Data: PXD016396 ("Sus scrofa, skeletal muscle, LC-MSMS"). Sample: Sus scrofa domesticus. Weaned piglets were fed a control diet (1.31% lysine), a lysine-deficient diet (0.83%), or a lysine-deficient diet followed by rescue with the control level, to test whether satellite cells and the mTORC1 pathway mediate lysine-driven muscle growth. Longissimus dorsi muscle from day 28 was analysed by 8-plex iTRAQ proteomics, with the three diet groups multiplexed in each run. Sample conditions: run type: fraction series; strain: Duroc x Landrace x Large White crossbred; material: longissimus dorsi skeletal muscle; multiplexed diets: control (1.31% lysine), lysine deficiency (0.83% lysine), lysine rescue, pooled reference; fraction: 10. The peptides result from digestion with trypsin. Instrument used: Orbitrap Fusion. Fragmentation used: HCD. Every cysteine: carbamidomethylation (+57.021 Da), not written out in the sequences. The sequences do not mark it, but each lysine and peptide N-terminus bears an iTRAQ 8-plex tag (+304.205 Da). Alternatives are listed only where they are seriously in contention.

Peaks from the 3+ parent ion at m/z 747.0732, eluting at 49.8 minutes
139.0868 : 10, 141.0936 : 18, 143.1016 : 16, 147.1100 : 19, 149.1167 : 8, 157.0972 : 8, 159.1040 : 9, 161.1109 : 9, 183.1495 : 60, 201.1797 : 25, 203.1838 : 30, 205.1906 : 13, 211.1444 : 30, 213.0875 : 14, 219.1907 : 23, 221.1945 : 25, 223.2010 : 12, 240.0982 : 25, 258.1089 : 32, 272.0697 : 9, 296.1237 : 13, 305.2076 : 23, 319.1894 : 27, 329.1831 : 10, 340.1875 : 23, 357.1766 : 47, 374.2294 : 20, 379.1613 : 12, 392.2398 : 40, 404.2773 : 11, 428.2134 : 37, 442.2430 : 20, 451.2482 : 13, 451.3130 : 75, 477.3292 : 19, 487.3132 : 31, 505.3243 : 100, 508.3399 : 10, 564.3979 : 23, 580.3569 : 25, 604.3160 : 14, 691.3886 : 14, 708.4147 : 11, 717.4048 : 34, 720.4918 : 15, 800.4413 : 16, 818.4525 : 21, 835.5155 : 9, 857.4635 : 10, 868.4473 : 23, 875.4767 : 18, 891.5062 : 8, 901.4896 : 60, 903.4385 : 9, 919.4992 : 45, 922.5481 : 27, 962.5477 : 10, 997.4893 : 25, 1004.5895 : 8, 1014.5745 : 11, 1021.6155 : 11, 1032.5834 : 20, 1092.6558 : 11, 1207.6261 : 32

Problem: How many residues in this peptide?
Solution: 14 residues in total.

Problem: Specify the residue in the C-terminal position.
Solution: Residue: lysine (K).

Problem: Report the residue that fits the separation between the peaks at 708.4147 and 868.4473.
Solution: Gap: 160.0326 | Match: cysteine (C) with carbamidomethylation | Residue mass: 160.0306

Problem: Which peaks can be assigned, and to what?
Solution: y1 +K at 451.3130; y2 +E at 580.3569; y3 +Q at 708.4147; y4 +C at 868.4473; y5 +E at 997.4893; y7 +PI at 1207.6261; y7^2+ at 604.3160; b1 +S at 392.2398; b2 +L at 505.3243; b4 +PD at 717.4048; b5 +T at 818.4525; b6 +T at 919.4992; b7 +I at 1032.5834; y3-17 at 691.3886; b2-18 at 487.3132; b5-18 at 800.4413; b6-18 at 901.4896; b7-18 at 1014.5745; a2 at 477.3292; a6 at 891.5062; a7 at 1004.5895; int. LP-28 at 183.1495; int. LP at 211.1444; int. PD at 213.0875; int. QE-18 at 240.0982; int. QE at 258.1089; int. PIE at 340.1875

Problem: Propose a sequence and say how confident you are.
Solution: {"SLPDTTIPIECQEK": 0.99}